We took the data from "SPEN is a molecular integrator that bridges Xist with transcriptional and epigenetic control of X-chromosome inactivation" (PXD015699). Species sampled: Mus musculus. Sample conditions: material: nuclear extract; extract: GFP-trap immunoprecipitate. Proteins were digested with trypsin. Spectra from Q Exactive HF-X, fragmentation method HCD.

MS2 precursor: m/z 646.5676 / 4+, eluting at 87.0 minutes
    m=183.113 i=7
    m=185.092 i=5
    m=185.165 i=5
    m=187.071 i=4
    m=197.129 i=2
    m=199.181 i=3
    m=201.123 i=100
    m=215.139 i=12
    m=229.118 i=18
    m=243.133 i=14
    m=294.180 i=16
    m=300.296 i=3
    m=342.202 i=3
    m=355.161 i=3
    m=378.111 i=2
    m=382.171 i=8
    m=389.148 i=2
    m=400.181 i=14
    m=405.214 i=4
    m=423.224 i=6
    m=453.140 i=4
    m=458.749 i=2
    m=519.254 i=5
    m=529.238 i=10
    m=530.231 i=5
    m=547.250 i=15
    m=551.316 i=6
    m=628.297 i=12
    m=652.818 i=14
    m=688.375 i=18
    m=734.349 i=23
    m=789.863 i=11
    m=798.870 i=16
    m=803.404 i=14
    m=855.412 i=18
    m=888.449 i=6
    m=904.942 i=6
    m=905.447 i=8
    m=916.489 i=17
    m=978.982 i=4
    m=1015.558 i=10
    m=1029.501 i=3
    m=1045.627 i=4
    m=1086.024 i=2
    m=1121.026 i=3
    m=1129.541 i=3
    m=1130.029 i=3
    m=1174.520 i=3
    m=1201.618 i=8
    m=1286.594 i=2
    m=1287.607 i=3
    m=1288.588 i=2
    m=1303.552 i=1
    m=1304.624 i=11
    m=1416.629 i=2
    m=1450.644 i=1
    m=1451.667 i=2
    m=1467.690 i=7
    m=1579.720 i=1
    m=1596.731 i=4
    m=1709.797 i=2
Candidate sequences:
#1 DLPSNTFVLEYCGEVLDHKEFK: 0.99
Mods: none
Formula: C117H175N27O37S
Explained intensity: 83%
Source protein: Histone-lysine N-methyltransferase SETD2 (Setd2, E9Q5F9)
Species: Mus musculus
Residues whose order the peaks leave open: D1-L2, N5-T6, G13-E14, F21-K22
Assignments: {"int(PS)": 185.092, "int(GE)": 187.071, "a2": 201.123, "int(LE-CO)": 215.139, "b2": 229.118, "int(LE)": 243.133, "y2": 294.180, "int(VLE)": 342.202, "int(CGEV)": 389.148, "int(PSNT)": 400.181, "y3-H2O": 405.214, "y3": 423.224, "int(EYCG)": 453.140, "y7^2+": 458.749, "int(PSNTF)": 547.250, "y4": 551.316, "b6": 628.297, "y11^2+": 652.818, "y5": 688.375, "y12^2+": 734.349, "y13-H2O^2+": 789.863, "y13^2+": 798.870, "y6": 803.404, "y14^2+": 855.412, "y15^2+": 904.942, "y15^2+ isotope": 905.447, "y7": 916.489, "y8": 1015.558, "y18^2+": 1086.024, "y19-NH3^2+": 1121.026, "y19^2+": 1129.541, "y10": 1201.618, "y11-NH3": 1287.607, "y11": 1304.624, "y12": 1467.690, "y13-NH3": 1579.720, "y13": 1596.731}